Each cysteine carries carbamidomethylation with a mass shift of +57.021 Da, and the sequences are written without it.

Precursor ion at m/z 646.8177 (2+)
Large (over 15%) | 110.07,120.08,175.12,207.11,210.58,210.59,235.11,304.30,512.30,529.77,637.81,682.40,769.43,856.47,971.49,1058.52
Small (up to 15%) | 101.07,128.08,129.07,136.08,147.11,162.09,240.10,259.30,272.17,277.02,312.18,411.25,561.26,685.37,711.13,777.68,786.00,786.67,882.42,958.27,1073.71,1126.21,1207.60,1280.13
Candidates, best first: {"SFSDSSGLTVHR": "firm"}
Formula: C54H85N17O20
Precursor mass error: +4.0 ppm
Share of listed intensity explained: 66%
Cleavages seen: 9 of 11
Protein: Zinc finger protein 267 (ZNF267, Q14586)
Residues: 584-595
Residues the ladder does not order: S1-F2, G7-L8
What each peak is:
207.11  a2
1058.52  y10
856.47  y8
769.43  y7
235.11  b2
110.07  H immonium
175.12  y1
971.49  y9
120.08  F immonium
682.40  y6
637.81  parent-H2O^2+
529.77  y10^2+
512.30  y4
312.18  y2
411.25  y3

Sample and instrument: Species: Homo sapiens. Protease used: trypsin. MS2 fragmentation method: HCD.